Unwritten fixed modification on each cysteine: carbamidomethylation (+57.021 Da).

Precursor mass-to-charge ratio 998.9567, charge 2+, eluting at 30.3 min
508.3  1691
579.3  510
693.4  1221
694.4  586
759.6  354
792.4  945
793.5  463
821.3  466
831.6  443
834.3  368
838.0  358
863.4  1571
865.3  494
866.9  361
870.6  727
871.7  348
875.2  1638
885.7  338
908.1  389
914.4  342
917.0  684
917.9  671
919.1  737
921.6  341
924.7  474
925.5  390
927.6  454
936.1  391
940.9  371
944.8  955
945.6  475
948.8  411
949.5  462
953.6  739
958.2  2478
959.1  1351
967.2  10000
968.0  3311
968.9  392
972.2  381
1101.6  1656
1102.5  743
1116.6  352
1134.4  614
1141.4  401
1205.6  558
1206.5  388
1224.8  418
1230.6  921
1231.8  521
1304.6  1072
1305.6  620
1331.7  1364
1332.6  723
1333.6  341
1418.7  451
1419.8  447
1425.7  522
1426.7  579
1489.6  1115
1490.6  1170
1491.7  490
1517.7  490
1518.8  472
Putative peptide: M[+15.9949]TSGSWTETHAVNAPTYK (confidence 99%)
Modified residues: oxidation on M1 | Molecular formula: C86H129N23O30S | Share of listed intensity explained: 40% | Taxon: Homo sapiens | Precursor neutral mass: 1995.899 Da | Order not fixed by the main ion series: M1-T2, S3-S5, T9-H10, P15-K18
Ion assignments: {"508.3": "y4", "579.3": "y5", "693.4": "y6", "792.4": "y7", "863.4": "y8", "1101.6": "y10", "1230.6": "y11", "1331.7": "y12", "1517.7": "y13", "875.2": "y16++", "1134.4": "b10", "1205.6": "b11", "1304.6": "b12", "1418.7": "b13", "1489.6": "b14", "694.4": "y6 M+1", "793.5": "y7 M+1", "1102.5": "y10 M+1", "1206.5": "b11 M+1", "1231.8": "y11 M+1", "1305.6": "b12 M+1", "1332.6": "y12 M+1", "1419.8": "b13 M+1", "1490.6": "b14 M+1", "1518.8": "y13 M+1"}

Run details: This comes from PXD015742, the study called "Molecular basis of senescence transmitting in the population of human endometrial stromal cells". Species: Homo sapiens. Recorded for this sample: strain: endometrial stromal cells from menstrual blood; material: conditioned medium (secretome); treatment: sublethal H2O2 oxidative stress (senescent); time: 7 days after oxidative stress; medium: serum-free DMEM/F12, 16 h conditioning. Protein cleavage by trypsin. Instrument: LTQ Orbitrap Velos. Fragment tolerance: 0.5 m/z.